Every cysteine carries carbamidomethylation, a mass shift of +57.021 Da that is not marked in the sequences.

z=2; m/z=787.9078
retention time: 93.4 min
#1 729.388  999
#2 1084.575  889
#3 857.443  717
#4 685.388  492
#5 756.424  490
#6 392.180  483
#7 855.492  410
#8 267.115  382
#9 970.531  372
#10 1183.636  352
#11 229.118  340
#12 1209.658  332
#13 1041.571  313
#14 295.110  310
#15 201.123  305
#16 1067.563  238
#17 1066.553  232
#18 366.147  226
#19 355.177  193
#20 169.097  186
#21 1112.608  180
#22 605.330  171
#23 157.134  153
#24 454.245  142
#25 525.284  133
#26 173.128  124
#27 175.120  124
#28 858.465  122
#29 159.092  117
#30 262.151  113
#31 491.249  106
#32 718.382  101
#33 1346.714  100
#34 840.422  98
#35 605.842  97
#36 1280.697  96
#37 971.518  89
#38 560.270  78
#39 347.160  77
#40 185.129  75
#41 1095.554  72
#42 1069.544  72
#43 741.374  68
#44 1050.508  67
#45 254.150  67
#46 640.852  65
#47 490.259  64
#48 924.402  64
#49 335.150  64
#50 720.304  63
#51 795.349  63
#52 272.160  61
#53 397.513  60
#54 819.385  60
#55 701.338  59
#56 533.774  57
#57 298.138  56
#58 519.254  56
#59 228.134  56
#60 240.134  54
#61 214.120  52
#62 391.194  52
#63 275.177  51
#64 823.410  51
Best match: DLYVNIQPLQESR
Match confidence: firm, 99%
Theoretical neutral mass: 1573.8100 Da | Share of listed intensity explained: 49% | Backbone bonds with an ion: 10 of 12 | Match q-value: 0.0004 | Order not shown by the fragments: D1-L2, P8-L9
Matched peaks:
| m/z | ion |
|---|---|
| 175.120 | y1 |
| 262.151 | y2 |
| 391.194 | y3 |
| 519.254 | y4 |
| 729.388 | y6 |
| 857.443 | y7 |
| 970.531 | y8 |
| 1084.575 | y9 |
| 1183.636 | y10 |
| 1346.714 | y11 |
| 229.118 | b2 |
| 392.180 | b3 |
| 491.249 | b4 |
| 718.382 | b6 |
| 840.422 | y7-NH3 |
| 1066.553 | y9-H2O |
| 1067.563 | y9-NH3 |
| 701.338 | b6-NH3 |
| 201.123 | a2 |
| 214.120 | internal VN |
| 228.134 | internal NI |
Probably co-isolated: MYAPAWVAPEALQK [z=2] - b2 295.110, b3 366.147, y6 685.388, y7 756.424, b7 819.385, y8 855.492, y9 1041.571, y10 1112.608, y11 1209.658, y12 1280.697

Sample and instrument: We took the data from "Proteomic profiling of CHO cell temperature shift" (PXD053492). Source organism: Cricetulus griseus. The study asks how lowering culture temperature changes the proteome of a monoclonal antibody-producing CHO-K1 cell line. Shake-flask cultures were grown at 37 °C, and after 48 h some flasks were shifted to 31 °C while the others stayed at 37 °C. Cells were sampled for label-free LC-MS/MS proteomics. Experimental condition: strain: CHO-K1 (monoclonal antibody producing); material: cells; medium: SFM-II; treatment: 37 °C (no shift). The digest was prepared with trypsin. Fragmentation by HCD; spectra measured on Orbitrap Eclipse.